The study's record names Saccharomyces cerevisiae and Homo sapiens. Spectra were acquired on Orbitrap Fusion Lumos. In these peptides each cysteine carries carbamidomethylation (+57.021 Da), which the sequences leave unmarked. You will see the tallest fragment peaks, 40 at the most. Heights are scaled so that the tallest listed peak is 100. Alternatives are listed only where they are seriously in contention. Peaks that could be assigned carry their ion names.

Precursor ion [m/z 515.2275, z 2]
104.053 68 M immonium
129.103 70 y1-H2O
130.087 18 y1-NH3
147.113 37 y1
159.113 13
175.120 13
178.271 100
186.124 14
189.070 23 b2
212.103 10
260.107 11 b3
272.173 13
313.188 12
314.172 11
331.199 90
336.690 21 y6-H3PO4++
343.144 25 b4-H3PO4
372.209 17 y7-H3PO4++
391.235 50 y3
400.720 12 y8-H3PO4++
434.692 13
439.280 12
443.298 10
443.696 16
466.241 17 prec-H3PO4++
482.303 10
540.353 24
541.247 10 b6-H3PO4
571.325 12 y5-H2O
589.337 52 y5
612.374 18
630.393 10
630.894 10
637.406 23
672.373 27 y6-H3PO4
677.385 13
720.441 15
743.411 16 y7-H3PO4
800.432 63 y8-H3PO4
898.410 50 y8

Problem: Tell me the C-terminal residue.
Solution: Lysine [K].

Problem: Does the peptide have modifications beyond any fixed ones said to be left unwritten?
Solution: Yes. What should be reported: phosphorylation on T4.

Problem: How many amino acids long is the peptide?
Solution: 9 residues in total.

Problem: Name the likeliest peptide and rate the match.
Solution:
* MGAT[+79.9663]PTPFK - 0.99

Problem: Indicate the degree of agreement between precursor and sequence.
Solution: The theoretical m/z is 515.2274, which gives an error of +0.2 ppm.

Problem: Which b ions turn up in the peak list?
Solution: b2 and b3.

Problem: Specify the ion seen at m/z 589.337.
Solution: You are looking at y5 at m/z 589.337, which corresponds to the last 5 residues (PTPFK), charge 1+.

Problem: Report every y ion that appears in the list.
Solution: y1, y3, y5 and y8.